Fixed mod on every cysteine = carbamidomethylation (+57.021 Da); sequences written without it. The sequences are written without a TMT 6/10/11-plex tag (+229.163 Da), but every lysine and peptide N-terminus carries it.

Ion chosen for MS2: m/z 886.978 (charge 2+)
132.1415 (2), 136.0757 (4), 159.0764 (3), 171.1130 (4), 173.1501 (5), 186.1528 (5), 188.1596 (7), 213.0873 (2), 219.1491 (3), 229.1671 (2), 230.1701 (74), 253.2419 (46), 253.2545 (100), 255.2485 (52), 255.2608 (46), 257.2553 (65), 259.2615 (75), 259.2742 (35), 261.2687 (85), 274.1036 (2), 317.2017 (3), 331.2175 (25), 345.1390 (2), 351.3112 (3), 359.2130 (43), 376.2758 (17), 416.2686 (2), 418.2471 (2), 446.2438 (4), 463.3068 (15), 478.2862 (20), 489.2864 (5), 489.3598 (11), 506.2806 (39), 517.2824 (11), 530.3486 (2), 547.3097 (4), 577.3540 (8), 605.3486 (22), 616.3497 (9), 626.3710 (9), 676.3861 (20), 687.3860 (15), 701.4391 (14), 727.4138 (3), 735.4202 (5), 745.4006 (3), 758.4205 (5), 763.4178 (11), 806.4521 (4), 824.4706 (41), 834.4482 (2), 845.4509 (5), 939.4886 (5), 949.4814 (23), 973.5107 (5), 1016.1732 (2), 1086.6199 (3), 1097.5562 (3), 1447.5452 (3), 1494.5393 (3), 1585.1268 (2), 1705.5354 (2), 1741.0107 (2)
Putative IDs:
* EFVASADPTYSK [confident]
PTMs: only the fixed ones | Intensity explained: 38% | From protein: DNA replication licensing factor MCM3 (MGAL_10B042590, A0A8B6H8E4) | Location: 79-90 | Organism: Mytilus galloprovincialis | Stretches of unproven order: none
Marked peaks: 136.08 immonium Y; 230.17 intact tag; 274.10 internal-SAD; 331.22 a1; 345.14 internal-ASAD; 359.21 b1; 376.28 y1; 463.31 y2; 478.29 a2; 506.28 b2; 577.35 a3; 605.35 b3; 626.37 y3; 676.39 b4; 727.41 y4; 735.42 a5; 745.40 b5-18; 763.42 b5; 806.45 y5-18; 824.47 y5; 834.45 b6; 939.49 y6; 949.48 b7; 1097.56 y8
Apparently also in the isolation window: ESAVAASQVPDLK (2+, m/z 887.01): 446.24 b2; 489.36 y2; 517.28 b3; 616.35 b4; 687.39 b5; 701.44 y4; 758.42 b6; 845.45 b7; 973.51 b8

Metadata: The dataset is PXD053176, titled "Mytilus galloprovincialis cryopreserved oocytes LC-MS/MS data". The biological material was derived from Mytilus galloprovincialis. Sample conditions: material: oocytes; multiplexed conditions: seawater control, DMSO 1.5 M, ethylene glycol 1.5 M, each cryoprotectant with flash freezing or monitored slow freezing; fraction: 3. Proteins were cut into peptides with trypsin. Spectrometer: LTQ Orbitrap Elite.